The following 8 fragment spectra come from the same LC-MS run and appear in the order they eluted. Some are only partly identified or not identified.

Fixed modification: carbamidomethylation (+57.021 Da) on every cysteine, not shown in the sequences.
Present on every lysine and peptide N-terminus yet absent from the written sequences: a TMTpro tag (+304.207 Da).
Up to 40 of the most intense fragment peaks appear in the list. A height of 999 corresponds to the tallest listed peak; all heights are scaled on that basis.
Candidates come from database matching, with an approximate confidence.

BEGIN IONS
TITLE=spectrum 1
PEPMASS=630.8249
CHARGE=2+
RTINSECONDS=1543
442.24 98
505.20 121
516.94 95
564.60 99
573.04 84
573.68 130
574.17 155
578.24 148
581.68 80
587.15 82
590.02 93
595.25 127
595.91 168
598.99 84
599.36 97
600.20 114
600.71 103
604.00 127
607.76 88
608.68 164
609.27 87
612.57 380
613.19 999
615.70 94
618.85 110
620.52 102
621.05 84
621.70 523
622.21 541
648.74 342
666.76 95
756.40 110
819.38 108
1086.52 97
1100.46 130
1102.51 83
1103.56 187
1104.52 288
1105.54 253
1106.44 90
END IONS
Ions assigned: none made
Sequences that fit: none found

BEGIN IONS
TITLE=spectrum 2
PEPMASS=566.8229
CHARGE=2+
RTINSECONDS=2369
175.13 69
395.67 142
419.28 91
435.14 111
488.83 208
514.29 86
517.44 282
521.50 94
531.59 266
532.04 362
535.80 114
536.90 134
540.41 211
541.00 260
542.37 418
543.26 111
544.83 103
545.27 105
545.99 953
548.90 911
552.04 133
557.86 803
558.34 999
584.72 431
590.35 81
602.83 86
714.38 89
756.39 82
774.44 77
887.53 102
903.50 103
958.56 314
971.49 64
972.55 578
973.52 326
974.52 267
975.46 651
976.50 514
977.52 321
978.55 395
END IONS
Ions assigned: 557.86 [precursor-H2O++], 958.56 [b7+], 887.53 [b6+], 419.28 [b1+], 714.38 [y7+], 756.39 [b5-H2O+], 590.35 [b3+], 774.44 [b5+], 175.13 [y1+]
Sequences that fit:
1) NNGPSLAR [0.70]
2) another sequence or form [0.30]

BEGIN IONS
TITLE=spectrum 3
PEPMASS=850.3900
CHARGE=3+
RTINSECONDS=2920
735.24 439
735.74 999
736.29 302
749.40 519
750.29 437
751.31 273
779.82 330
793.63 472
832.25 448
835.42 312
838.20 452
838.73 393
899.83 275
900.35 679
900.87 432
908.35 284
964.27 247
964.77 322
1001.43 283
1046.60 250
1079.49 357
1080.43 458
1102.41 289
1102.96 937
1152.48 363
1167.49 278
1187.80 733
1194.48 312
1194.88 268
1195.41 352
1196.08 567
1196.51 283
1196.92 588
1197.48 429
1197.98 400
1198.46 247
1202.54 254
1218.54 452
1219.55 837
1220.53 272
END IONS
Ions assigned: none made
Sequences that fit: no peptide assigned

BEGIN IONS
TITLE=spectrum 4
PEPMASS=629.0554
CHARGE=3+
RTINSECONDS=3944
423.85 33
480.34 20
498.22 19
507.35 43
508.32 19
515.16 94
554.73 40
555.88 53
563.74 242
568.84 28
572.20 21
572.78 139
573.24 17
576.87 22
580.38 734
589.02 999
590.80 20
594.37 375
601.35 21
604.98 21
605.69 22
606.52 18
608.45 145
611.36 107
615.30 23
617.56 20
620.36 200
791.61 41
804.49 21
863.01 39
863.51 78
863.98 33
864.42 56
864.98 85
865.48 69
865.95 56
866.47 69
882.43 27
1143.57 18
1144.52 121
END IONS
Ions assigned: none made
Sequences that fit: no reliable match

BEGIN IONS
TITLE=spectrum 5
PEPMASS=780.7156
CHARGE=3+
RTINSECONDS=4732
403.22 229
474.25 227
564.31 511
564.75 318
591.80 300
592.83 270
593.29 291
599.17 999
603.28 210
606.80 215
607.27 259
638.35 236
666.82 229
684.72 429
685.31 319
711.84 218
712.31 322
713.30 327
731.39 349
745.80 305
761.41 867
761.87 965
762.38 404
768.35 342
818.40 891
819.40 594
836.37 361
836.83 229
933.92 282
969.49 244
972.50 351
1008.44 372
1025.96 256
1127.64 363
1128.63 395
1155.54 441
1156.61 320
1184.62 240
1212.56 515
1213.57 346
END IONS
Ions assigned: none made
Sequences that fit: unknown

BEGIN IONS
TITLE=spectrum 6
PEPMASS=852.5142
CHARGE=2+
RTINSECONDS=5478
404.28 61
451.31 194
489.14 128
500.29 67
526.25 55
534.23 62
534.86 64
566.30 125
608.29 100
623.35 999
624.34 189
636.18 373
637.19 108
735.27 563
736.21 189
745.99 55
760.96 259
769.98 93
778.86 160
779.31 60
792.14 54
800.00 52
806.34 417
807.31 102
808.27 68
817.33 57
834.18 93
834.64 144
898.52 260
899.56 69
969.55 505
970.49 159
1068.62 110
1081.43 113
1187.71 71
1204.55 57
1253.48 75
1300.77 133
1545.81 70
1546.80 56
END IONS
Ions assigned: 1300.77 [y12+], 489.14 [a2+], 566.30 [y10++], 1187.71 [y11+], 500.29 [y4+], 404.28 [b1+], 1204.55 [b9+]
Sequences that fit:
1) VIGVVSETDLLVR [0.50]
2) another sequence or form [0.50]

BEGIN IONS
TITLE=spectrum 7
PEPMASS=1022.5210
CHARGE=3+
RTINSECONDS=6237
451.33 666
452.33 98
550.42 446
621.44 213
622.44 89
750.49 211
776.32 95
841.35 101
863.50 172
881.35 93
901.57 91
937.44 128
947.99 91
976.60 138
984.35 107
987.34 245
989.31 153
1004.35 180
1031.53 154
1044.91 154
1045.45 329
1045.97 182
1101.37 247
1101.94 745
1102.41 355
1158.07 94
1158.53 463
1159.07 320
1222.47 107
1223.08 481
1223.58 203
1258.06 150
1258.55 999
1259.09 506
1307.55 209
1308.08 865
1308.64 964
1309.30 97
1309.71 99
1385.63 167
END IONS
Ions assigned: none made
Sequences that fit: none found

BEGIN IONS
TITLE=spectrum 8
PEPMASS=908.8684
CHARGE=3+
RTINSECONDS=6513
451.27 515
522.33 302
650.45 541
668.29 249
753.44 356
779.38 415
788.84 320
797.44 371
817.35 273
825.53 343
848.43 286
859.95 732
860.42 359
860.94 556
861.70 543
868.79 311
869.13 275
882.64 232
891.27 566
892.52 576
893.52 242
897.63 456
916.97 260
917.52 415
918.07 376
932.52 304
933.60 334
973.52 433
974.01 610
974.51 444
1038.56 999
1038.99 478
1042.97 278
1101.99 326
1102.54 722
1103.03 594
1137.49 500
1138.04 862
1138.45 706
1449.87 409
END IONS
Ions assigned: none made
Sequences that fit: unidentified

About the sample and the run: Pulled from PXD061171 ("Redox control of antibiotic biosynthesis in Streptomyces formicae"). Sample species: Streptomyces formicae. Sample details: material: whole-cell biomass; medium: SFM agar; time: 5 days growth. enzyme=trypsin. Run on Orbitrap Eclipse, fragmented with CID. Fragment m/z values are accurate only to about 0.5.